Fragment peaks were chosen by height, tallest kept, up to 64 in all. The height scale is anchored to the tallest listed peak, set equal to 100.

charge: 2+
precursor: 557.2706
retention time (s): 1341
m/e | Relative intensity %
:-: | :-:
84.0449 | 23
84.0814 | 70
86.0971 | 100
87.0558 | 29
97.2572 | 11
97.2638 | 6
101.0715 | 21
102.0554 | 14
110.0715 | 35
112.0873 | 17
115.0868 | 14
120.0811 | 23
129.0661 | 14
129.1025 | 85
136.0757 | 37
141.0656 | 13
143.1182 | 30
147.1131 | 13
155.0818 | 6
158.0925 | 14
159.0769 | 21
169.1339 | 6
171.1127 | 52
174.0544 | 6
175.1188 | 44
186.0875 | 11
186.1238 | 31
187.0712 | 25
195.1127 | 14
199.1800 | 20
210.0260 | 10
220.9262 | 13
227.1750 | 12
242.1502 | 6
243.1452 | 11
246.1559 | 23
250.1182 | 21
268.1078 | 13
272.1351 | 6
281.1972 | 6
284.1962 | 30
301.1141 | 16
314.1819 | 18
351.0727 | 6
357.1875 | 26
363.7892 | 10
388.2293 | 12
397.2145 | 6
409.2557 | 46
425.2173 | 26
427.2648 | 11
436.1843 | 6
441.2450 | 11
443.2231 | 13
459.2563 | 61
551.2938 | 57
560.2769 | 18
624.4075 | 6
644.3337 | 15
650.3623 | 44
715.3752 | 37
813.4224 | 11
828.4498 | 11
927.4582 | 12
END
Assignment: GENYVYVNR
Chance of being right: 0.99
PTMs: none
Molecular formula: C49H72N14O16
Monoisotopic mass: 1112.5251 Da
Mass error: +1.4 ppm
Matched intensity: 26%
Identified fragments: E-H2O immonium (84.04), N immonium (87.06), E immonium (102.06), R-NH3 immonium (112.09), Y immonium (136.08), y1-NH3+ (158.09), a2+ (159.08), y1+ (175.12), b2+ (187.07), y2-NH3+ (272.14), b3+ (301.11), y3+ (388.23), y4+ (551.29), y5+ (650.36), y6+ (813.42)

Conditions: The protein sample was treated with trypsin for digestion. Fragmented using HCD.